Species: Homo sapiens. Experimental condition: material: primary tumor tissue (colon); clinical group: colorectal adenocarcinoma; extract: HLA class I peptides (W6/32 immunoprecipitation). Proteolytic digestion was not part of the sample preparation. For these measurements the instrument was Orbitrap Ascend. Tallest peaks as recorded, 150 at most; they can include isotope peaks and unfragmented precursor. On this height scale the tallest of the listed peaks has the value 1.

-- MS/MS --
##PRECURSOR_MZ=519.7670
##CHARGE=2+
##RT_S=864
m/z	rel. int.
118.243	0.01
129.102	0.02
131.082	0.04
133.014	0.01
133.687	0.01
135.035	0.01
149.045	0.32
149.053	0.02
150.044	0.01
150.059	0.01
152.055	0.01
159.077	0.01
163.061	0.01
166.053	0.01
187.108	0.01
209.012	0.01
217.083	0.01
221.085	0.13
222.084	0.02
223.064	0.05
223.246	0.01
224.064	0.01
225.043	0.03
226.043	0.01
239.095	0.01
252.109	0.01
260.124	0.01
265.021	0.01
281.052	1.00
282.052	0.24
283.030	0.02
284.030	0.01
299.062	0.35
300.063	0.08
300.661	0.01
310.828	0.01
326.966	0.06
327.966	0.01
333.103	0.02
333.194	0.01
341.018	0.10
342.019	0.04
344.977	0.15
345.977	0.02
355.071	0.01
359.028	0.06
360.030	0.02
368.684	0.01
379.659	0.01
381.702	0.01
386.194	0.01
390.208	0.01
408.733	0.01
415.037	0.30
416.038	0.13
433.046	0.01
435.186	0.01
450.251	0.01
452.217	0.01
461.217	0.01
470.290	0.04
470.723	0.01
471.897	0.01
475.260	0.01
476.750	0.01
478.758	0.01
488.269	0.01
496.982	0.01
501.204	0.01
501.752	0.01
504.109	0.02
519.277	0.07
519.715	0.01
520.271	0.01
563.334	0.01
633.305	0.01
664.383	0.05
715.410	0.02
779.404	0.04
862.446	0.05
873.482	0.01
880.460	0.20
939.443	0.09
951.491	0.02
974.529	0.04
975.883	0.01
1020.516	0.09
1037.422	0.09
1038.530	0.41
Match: SATDTIRKM[+15.9949]
Certainty: very likely, 90%
Runners-up: nothing close
Theoretical neutral mass: 1037.5175 Da | Precursor mass error: +1.8 ppm | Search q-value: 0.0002
Annotation:
131.082,a2
159.077,b2
166.053,y1
260.124,b3
390.208,y6 2+
450.251,y3
563.334,y4
664.383,y5
715.410,y6-CH4SO
779.404,y6
862.446,y7-H2O
873.482,b8
880.460,y7
951.491,y8
1038.530,parent